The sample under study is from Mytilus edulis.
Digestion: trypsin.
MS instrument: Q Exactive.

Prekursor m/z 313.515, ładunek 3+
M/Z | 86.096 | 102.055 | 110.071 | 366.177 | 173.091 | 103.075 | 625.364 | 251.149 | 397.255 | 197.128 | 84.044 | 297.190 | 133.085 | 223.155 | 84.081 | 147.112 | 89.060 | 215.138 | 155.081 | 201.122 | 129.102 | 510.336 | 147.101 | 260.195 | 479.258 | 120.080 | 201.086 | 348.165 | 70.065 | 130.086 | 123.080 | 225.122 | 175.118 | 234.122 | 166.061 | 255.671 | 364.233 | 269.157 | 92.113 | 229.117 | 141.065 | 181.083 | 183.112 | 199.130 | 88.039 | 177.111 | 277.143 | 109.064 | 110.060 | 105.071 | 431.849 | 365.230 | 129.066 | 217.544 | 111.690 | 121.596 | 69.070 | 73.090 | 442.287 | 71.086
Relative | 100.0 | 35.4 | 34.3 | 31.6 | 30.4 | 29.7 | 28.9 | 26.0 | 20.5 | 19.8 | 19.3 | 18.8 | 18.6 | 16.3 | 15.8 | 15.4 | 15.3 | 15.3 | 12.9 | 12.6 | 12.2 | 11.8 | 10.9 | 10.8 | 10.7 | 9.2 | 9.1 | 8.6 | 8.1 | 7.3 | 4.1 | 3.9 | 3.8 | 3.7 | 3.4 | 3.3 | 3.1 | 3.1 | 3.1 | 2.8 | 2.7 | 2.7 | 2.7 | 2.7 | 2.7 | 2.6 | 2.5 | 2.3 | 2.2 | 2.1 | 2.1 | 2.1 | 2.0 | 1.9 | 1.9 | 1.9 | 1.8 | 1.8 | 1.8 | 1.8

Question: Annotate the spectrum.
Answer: 84.044 is E-18 immonium, 84.081 is K-17 immonium, 86.096 is L/I immonium, 88.039 is D immonium, 102.055 is E immonium, 110.071 is H immonium, 129.102 is y1-18, 130.086 is y1-17, 147.112 is y1, 173.091 is a2, 199.130 is y3^2+, 201.086 is b2, 255.671 is y4^2+, 260.195 is y2, 364.233 is internal-IHL, 366.177 is internal-DIH, 397.255 is y3, 479.258 is internal-LDIH, 510.336 is y4, 625.364 is y5

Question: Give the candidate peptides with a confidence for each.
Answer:
1) AELDIHLK (prob. 99%)